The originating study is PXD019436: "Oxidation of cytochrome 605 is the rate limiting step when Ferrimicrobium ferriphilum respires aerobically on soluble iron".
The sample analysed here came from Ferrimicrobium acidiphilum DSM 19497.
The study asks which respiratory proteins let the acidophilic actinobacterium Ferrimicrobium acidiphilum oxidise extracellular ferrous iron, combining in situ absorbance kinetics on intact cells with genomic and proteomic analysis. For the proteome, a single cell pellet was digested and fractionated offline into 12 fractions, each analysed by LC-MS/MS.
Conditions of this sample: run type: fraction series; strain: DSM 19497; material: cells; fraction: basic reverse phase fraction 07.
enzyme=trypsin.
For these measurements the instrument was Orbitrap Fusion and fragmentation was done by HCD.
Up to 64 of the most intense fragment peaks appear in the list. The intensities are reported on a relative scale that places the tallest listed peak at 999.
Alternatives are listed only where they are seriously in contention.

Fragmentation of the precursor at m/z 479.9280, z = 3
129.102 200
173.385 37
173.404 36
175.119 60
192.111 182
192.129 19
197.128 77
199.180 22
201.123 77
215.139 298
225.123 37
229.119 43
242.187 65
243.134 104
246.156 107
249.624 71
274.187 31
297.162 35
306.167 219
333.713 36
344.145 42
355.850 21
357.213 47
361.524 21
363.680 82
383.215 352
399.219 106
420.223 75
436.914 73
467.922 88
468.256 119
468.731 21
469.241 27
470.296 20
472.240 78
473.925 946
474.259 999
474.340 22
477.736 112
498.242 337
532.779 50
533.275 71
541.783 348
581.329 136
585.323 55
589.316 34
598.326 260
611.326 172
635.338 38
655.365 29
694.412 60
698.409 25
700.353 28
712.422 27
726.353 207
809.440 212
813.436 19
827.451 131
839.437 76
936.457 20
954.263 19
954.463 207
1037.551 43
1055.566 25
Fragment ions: y1 +R at 175.119, y2 +A at 246.156, y3 +H at 383.215, y3^2 at 192.111, y4 +D at 498.242, y4^2 at 249.624, y5 +L at 611.326, y5^2 at 306.167, y6 +D at 726.353, y6^2 at 363.680, y7 +I at 839.437, y7^2 at 420.223, y8 +D at 954.463, y8^2 at 477.736, y9^2 +K at 541.783, y9^3 at 361.524, y10^2 +L at 598.326, y10^3 at 399.219, y11^3 +L at 436.914, b2 +EL at 243.134, b6 at 712.422, b7 +D at 827.451, b9 +LD at 1055.566, y5-H2O^2 at 297.162, y8-H2O at 936.457, y8-H2O^2 at 468.731, y9-H2O^2 at 532.779, y9-NH3^2 at 533.275, y10-H2O^2 at 589.316, b2-H2O at 225.123, b5-H2O at 581.329, b6-H2O at 694.412, b7-H2O at 809.440, b9-H2O at 1037.551, a2 at 215.139, precursor-H2O^3 at 473.925, internal DI-CO at 201.123, internal DI at 229.119, internal LK at 242.187, internal DID at 344.145, internal LKD at 357.213, internal LLKD at 470.296, internal KDID at 472.240, precursor-H2O^3 13C at 474.259
Putative peptide: ELLKDIDLDHAR
Estimated probability: 0.99
Modifications: none | Mass error: -0.1 ppm | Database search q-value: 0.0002 | From protein: D-amino acid dehydrogenase small subunit (dadA, A0A0D8FRL8) | Residues: 334-345 | Taxon: Ferrimicrobium acidiphilum | Neutral mass: 1436.762 Da | Order not fixed by the main ion series: none